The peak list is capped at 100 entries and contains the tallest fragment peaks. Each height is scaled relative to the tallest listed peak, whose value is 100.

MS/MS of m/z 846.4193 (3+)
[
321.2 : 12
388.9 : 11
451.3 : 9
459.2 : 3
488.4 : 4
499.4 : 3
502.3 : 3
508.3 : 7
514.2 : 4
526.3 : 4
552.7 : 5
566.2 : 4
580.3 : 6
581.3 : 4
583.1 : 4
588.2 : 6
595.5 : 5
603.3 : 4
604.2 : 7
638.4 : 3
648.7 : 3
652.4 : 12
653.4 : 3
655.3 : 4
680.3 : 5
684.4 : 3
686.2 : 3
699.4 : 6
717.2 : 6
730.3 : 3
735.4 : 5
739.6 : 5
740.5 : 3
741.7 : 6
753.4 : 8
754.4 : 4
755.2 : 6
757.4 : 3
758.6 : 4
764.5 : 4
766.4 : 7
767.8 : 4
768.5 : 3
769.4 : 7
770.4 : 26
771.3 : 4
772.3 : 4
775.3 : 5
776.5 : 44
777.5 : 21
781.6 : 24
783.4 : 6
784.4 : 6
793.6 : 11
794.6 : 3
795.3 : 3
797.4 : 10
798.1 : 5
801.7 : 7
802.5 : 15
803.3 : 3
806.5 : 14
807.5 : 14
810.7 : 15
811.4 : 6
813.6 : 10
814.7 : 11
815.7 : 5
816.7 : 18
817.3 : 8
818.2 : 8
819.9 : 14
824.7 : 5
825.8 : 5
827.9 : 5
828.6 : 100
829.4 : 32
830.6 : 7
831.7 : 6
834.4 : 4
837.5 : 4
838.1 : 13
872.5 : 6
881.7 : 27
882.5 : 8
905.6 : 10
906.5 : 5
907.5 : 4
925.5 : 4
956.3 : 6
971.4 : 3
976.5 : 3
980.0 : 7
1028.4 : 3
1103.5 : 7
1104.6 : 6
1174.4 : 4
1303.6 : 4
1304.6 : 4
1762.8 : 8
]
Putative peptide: [TMTpro]-GDEEAPEAAEEEAEPVEK[TMTpro], probability 0.90
Molecular formula: C95[13C]14H171N21[15N]4O43; Share of listed intensity explained: 30%; Backbone bonds with an ion: 12 of 17; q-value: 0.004; Measured neutral mass: 2536.236 Da
Fragment ions: 388.9 is y4^2, 451.3 is y1, 580.3 is y2, 652.4 is b10^2, 735.4 is b4, 753.4 is y11^2, 758.6 is y4-18, 776.5 is y4, 777.5 is y4 13C, 781.6 is b12^2, 806.5 is b5, 816.7 is b13^2, 818.2 is y12^2, 881.7 is b14^2, 905.6 is y5, 906.5 is y5 13C, 976.5 is y6, 1103.5 is b8, 1104.6 is b8 13C, 1174.4 is b9, 1303.6 is b10, 1304.6 is b10 13C

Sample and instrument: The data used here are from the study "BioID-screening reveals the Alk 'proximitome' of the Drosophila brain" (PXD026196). The sample derives from Drosophila melanogaster. Sample details: material: larval brain; extract: streptavidin pull-down of biotinylated proteins. The peptides come from proteins digested with trypsin. Run on Orbitrap Fusion Lumos, fragmented with CID. Expect fragment mass errors of up to 0.5 m/z.